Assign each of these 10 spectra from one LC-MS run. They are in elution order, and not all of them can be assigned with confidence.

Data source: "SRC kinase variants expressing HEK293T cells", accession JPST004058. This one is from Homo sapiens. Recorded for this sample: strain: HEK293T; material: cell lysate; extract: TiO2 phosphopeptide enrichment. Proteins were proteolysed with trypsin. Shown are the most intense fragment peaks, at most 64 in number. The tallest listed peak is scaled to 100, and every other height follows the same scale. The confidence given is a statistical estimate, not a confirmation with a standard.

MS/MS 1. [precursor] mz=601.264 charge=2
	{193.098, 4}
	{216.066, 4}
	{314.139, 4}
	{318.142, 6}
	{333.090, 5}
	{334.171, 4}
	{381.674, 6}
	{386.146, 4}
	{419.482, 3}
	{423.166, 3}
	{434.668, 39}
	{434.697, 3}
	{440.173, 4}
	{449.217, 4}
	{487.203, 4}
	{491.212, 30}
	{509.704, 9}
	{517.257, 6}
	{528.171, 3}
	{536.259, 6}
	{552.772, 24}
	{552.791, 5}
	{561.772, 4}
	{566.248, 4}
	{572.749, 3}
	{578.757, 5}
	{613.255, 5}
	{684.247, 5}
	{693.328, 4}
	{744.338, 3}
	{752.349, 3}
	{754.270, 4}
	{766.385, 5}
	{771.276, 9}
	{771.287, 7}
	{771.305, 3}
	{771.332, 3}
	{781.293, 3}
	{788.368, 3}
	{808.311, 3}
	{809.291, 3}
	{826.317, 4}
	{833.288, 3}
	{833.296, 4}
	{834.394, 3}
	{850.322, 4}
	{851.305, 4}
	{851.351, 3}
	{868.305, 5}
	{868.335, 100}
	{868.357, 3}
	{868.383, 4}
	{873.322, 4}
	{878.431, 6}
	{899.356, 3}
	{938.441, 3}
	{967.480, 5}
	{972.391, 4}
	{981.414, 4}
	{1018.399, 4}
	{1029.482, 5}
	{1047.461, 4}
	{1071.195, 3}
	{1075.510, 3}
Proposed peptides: {"GYLPSHY(+79.97)ER": "highly likely"}
Monoisotopic mass: 1200.4965 Da
Intensity explained: 47%
Source protein: Pre-mRNA-processing-splicing factor 8 (PRPF8, Q6P2Q9)
Fragment matches: {"y4": 684.247, "y5": 771.287, "y5^2": 386.146, "y6": 868.335, "y6^2": 434.668, "y7": 981.414, "y7^2": 491.212, "y8^2": 572.749, "b3": 334.171, "y5-17": 754.270, "y6-18": 850.322, "y6-17": 851.305, "a2": 193.098}

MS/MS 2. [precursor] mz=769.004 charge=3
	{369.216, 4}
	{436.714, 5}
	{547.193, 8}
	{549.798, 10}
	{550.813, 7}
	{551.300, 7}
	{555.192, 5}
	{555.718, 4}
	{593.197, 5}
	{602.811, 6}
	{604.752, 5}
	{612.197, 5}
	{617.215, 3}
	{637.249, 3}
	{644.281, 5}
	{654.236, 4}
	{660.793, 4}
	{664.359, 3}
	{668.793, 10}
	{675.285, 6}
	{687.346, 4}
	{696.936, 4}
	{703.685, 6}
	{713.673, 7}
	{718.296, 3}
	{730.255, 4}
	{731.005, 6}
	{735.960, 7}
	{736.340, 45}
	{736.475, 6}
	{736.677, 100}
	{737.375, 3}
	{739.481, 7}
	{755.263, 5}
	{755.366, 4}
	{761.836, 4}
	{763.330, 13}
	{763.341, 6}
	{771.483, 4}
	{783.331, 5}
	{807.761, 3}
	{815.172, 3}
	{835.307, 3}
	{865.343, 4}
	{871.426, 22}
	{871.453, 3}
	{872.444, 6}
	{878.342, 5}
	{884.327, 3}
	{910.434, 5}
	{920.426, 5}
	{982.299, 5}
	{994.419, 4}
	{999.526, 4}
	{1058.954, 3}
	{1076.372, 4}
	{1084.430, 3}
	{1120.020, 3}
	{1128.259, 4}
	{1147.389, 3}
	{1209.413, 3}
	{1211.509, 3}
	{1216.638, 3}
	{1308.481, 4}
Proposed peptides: {"S(+79.97)RSGSS(+79.97)QELDVKPSASPQER": "about even", "SRS(+79.97)GSS(+79.97)QELDVKPSASPQER": "less likely", "SRSGS(+79.97)S(+79.97)QELDVKPSASPQER": "less likely", "S(+79.97)RSGS(+79.97)SQELDVKPSASPQER": "less likely"}
The doubt is over which residue is modified.
Fragment matches for the leading candidate: {"y6": 687.346, "y8": 871.426, "y9": 999.526, "y10^2": 549.798, "b5": 555.192, "b11-98^2": 604.752, "b12-98^2": 668.793, "precursor-98^3": 736.340, "precursor-17^3": 763.330, "precursor-98^3 M+1": 736.677}

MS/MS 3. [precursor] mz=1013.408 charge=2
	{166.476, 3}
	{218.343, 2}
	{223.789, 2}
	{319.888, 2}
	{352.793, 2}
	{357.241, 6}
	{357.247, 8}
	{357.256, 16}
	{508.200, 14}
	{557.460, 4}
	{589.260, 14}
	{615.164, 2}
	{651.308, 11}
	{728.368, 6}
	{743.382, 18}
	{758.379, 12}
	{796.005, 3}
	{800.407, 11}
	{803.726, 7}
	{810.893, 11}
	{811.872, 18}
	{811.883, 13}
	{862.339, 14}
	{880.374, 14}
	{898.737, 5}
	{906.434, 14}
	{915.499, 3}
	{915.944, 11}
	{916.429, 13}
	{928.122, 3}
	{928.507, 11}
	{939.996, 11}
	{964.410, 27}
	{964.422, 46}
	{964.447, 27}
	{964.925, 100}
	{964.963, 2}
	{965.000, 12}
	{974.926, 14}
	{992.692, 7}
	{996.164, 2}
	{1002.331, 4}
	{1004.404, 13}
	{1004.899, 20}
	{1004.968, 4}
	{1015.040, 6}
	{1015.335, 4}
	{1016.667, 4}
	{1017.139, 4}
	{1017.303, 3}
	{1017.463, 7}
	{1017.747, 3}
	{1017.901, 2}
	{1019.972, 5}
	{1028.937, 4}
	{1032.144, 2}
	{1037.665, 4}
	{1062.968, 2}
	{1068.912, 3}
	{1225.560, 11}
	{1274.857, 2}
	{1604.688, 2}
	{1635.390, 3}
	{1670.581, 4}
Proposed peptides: {"VAYEGS(+79.97)DS(+79.97)EKGEGAEPLK": "less likely", "VAY(+79.97)EGSDS(+79.97)EKGEGAEPLK": "less likely", "VAY(+79.97)EGS(+79.97)DSEKGEGAEPLK": "less likely"}
The doubt is over which residue is modified.
Source protein: Endonuclease III-like protein 1 (NTHL1, P78549)
Fragment matches for the leading candidate: {"y3": 357.247, "y7": 743.382, "y8": 800.407, "y9": 928.507, "b6-98": 589.260, "precursor-98^2": 964.422, "precursor-18^2": 1004.404, "precursor-17^2": 1004.899, "precursor-98^2 M+1": 964.925}

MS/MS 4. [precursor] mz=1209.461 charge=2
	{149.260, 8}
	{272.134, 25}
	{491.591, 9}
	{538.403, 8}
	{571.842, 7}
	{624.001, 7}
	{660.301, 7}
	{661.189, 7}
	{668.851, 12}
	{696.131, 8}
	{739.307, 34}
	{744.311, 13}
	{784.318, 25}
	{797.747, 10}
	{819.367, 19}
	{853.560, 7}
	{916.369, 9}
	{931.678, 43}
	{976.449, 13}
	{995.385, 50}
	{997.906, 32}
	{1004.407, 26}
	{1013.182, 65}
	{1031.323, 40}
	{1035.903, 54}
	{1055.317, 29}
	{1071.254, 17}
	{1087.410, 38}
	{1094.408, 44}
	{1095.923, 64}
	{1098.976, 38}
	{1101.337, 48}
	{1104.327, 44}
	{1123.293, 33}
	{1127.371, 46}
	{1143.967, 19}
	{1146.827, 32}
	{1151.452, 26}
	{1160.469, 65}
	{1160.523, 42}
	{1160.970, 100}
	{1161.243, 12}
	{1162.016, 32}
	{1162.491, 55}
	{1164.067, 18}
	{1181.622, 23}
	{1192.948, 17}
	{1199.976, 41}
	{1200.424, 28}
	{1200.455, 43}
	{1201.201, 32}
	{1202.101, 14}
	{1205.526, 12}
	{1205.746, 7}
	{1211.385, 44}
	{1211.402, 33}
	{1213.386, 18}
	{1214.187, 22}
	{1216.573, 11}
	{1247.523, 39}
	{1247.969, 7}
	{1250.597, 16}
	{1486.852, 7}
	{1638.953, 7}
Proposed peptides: {"RDDIEDGDSMISS(+79.97)ATS(+79.97)DTGSAK": "less likely", "RDDIEDGDSMIS(+79.97)SATS(+79.97)DTGSAK": "less likely", "RDDIEDGDSMIS(+79.97)S(+79.97)ATSDTGSAK": "less likely", "RDDIEDGDSMISS(+79.97)ATSDTGS(+79.97)AK": "less likely"}
The doubt is over which residue is modified.
Fragment matches for the leading candidate: {"b2": 272.134, "b6": 744.311, "b8": 916.369, "b11": 1247.523, "b7-17": 784.318, "b21-98^2": 1087.410, "precursor-98^2": 1160.469, "precursor-18^2": 1200.455, "precursor-98^2 M+1": 1160.970}

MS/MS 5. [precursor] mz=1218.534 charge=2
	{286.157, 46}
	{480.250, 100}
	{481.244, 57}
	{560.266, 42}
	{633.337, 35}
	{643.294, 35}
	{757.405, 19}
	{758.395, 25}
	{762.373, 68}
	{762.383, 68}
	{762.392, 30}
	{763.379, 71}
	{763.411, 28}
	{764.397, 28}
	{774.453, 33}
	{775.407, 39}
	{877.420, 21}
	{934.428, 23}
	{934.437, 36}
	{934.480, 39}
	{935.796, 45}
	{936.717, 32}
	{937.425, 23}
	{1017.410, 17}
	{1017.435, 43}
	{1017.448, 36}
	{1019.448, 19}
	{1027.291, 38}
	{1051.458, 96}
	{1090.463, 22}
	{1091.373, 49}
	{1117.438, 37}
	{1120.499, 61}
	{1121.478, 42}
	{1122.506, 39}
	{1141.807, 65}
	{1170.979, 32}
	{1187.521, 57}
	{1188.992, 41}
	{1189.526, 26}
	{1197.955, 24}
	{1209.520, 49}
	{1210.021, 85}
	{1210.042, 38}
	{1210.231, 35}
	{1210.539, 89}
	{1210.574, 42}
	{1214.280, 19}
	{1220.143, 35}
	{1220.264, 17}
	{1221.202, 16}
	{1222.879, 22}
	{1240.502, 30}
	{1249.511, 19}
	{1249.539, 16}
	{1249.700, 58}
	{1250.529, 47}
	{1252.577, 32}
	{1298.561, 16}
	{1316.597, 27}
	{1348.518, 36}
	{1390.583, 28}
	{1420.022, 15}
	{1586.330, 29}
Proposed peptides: {"GATGATTTIY(+79.97)AVEADGDPNAGFEK": "highly likely"}
Monoisotopic mass: 2435.0530 Da
Intensity explained: 26%
Source protein: Chromodomain-helicase-DNA-binding protein 1 (CHD1, O14646)
Fragment matches: {"y4": 480.250, "y7": 762.383, "y8": 877.420, "y9": 934.428, "y11": 1120.499, "y12": 1249.539, "b7": 560.266, "b10": 1017.435, "b12": 1187.521, "b13": 1316.597, "b8-18": 643.294, "b13-18": 1298.561, "precursor-18^2": 1209.520, "precursor-17^2": 1210.021}

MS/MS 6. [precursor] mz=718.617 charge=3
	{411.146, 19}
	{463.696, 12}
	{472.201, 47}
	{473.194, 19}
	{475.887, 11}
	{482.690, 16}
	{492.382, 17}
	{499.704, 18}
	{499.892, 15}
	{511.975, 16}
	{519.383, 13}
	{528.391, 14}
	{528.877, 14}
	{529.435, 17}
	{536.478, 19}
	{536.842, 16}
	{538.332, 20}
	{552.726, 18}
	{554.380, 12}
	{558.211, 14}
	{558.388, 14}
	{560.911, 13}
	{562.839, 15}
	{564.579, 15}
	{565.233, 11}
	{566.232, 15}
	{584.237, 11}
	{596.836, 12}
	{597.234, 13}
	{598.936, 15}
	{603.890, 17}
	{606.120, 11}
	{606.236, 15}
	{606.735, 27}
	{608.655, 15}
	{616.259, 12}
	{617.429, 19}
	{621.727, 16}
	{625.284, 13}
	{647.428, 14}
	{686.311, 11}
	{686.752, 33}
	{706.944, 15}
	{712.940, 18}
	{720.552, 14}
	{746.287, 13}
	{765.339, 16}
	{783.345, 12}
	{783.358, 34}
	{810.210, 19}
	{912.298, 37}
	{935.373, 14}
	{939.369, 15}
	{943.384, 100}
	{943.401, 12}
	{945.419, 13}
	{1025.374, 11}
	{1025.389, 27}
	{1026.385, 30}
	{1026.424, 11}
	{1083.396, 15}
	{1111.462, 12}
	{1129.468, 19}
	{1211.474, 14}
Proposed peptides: {"EEHLY(+79.97)C(+57.02)IWC(+57.02)GTAYEDK": "highly likely"}
Monoisotopic mass: 2152.8271 Da
Intensity explained: 32%
Source protein: G patch domain-containing protein 11 (GPATCH11, Q8N954)
Fragment matches: {"y5": 625.284, "y7": 783.358, "y8": 943.384, "y8^2": 472.201, "y9": 1129.468, "y9^2": 565.233, "b6": 912.298, "b7": 1025.374, "b8": 1211.474, "b8^2": 606.236, "y7-18": 765.339, "y9-18": 1111.462, "y14-18^2": 939.369, "b8-18^2": 597.234, "precursor-17^3": 712.940}

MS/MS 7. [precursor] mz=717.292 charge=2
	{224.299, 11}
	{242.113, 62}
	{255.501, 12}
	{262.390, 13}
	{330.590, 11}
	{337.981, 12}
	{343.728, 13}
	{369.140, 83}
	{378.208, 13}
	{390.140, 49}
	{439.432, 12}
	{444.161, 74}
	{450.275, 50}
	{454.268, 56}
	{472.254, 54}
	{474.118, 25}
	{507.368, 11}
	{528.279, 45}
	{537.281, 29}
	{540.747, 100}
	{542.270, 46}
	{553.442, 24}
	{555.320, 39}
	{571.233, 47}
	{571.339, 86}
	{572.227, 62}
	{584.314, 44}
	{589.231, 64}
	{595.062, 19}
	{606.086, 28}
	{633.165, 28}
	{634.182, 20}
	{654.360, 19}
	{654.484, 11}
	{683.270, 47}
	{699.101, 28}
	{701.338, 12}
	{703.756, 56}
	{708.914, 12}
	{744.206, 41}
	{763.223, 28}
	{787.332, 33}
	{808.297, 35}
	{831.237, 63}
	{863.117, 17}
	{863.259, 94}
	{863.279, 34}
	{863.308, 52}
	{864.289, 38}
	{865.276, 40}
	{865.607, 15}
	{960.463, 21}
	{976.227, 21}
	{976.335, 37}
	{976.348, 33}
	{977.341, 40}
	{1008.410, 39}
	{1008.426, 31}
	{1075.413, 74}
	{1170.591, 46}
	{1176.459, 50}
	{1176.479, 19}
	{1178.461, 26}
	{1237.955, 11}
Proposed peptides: {"AWTVLTEY(+79.97)Y(+79.97)K": "almost certain"}
Monoisotopic mass: 1432.5717 Da
Intensity explained: 16%
Source protein: Bifunctional 3'-phosphoadenosine 5'-phosphosulfate synthase 1 (PAPSS1, O43252)
Fragment matches: {"y2": 390.140, "y3": 633.165, "y5": 863.259, "y6": 976.348, "y7": 1075.413, "y8": 1176.459, "y4-18": 744.206, "b6-18": 654.360}

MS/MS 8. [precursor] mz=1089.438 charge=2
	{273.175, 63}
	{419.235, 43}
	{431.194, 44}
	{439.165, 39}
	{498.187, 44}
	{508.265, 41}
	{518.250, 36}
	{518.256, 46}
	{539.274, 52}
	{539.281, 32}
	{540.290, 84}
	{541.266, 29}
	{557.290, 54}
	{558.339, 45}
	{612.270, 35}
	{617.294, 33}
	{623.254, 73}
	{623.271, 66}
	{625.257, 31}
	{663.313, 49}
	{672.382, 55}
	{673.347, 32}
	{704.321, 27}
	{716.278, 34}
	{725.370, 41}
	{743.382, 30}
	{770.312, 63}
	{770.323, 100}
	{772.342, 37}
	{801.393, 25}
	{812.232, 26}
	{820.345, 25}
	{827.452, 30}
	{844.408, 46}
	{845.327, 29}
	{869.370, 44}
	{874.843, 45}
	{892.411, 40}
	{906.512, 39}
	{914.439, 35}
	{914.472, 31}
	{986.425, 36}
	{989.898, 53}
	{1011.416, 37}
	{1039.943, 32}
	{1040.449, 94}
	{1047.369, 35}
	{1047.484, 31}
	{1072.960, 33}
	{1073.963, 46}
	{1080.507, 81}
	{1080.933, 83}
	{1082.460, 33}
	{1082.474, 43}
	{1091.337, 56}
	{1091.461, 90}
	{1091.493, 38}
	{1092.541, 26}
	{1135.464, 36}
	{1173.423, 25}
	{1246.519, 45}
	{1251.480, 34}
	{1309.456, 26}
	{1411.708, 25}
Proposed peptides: {"AEGEAEEESDFDVFPSS(+79.97)PR": "about even", "AEGEAEEESDFDVFPS(+79.97)SPR": "less likely"}
The doubt is over which residue is modified.
Source protein: Hsp90 co-chaperone Cdc37-like 1 (CDC37L1, Q7L3B6)
Fragment matches for the leading candidate: {"y3": 439.165, "y5": 623.254, "y6": 770.323, "y10": 1246.519, "b7": 716.278, "b8": 845.327, "b10": 1047.369, "b12": 1309.456, "precursor-98^2": 1040.449, "precursor-17^2": 1080.933}

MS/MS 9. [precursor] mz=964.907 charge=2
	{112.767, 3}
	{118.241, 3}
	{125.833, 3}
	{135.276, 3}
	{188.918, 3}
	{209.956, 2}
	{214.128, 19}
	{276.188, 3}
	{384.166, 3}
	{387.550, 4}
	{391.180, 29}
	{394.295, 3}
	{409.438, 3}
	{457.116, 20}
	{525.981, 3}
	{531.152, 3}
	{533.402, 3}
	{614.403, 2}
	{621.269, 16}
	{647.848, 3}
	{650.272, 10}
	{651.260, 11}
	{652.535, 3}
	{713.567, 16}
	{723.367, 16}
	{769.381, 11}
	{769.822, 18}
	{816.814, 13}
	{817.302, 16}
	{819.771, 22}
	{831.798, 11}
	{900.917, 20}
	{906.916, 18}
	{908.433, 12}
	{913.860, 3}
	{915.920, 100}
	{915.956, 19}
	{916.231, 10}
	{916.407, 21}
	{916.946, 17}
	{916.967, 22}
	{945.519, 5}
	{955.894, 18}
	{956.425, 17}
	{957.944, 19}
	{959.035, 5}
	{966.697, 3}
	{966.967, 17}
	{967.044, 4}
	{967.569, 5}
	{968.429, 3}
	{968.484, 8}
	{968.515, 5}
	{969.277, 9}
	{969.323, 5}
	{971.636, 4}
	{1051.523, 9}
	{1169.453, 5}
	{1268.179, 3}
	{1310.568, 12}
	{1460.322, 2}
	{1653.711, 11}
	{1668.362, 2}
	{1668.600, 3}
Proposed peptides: no peptide assigned

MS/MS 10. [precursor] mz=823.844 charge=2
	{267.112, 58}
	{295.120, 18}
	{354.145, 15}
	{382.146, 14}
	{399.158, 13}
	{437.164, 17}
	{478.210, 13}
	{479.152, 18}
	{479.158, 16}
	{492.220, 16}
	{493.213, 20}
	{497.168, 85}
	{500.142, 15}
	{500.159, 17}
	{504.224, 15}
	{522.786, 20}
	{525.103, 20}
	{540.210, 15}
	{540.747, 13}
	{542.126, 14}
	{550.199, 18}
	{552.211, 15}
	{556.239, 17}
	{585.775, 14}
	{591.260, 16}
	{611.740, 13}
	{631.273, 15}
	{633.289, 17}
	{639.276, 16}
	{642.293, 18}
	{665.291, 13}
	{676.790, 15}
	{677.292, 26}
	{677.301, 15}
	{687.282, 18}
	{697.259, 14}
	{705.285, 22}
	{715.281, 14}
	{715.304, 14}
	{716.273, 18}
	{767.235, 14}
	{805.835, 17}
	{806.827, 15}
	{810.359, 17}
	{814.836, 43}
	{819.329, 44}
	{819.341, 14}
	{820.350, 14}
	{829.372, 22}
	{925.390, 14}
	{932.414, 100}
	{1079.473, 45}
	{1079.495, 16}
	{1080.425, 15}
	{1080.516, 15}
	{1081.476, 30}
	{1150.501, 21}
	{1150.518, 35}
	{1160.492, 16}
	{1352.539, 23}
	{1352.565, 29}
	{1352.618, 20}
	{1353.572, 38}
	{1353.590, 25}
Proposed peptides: {"MYSDAFLNDSY(+79.97)LK": "almost certain"}
Monoisotopic mass: 1645.6735 Da
Intensity explained: 48%
Fragment matches: {"y5": 705.285, "y6": 819.329, "y7": 932.414, "y8": 1079.473, "y9": 1150.518, "y11": 1352.565, "y11^2": 676.790, "b3": 382.146, "b4": 497.168, "b6": 715.281, "y5-18": 687.282, "b4-18": 479.158, "b5-18": 550.199, "b6-18": 697.259, "b7-18": 810.359, "b8-17": 925.390, "a2": 267.112, "a3": 354.145, "precursor-18^2": 814.836, "int YSDA": 437.164, "y11 M+1": 1353.572}